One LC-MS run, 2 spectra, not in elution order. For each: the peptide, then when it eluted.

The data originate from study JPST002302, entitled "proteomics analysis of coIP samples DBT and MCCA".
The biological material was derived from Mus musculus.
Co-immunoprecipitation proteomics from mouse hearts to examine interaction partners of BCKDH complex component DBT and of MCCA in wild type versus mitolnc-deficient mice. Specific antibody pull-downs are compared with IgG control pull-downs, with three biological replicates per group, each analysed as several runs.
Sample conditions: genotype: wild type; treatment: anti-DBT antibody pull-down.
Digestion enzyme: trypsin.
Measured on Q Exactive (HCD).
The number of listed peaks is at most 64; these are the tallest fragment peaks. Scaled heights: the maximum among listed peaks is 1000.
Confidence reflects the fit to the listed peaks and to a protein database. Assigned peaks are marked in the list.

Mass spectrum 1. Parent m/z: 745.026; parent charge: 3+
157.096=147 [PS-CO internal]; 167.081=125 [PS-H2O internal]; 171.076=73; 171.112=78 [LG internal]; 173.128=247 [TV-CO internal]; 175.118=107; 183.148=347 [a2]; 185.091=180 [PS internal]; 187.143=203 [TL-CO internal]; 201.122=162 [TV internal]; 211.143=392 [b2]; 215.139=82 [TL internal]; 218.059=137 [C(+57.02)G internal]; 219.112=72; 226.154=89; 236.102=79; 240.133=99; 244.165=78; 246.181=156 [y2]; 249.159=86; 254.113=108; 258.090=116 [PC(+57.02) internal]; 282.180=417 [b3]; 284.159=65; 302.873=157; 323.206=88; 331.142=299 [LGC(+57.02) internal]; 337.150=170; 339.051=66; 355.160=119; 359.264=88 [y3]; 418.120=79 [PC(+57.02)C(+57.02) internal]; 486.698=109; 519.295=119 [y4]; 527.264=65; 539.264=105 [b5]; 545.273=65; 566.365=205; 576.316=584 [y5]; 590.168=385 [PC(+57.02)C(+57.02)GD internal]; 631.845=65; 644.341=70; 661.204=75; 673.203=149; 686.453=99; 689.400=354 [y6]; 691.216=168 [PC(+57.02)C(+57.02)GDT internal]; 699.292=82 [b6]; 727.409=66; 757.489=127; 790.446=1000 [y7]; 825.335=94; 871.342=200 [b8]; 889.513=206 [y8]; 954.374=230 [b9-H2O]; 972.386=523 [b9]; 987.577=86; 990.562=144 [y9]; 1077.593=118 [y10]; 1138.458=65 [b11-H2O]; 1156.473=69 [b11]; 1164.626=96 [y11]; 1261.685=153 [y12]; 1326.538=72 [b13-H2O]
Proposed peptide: PLAPC(+57.02)C(+57.02)GDTPSSTVTLGC(+57.02)LVK
Confidence: near certain
Elution time: 25.5 minutes

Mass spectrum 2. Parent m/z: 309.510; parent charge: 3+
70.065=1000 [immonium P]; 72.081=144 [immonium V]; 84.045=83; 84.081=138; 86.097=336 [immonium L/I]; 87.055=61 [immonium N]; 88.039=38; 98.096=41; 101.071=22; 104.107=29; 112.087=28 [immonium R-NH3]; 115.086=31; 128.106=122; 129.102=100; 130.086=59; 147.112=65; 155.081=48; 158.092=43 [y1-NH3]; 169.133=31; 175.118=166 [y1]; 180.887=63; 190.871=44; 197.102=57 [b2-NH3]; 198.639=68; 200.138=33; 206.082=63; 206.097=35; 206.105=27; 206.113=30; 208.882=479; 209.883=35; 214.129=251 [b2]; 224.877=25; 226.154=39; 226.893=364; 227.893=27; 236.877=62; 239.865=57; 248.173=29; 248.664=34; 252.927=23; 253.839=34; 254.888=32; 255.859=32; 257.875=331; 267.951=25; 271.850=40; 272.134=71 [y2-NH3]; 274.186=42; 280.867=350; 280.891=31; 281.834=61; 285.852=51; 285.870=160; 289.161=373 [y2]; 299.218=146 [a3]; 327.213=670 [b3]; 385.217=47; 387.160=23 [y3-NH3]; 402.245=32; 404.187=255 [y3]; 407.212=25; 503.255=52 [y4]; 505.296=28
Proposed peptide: GRIPVN(+0.98)NR
Confidence: near certain
Elution time: 6.9 minutes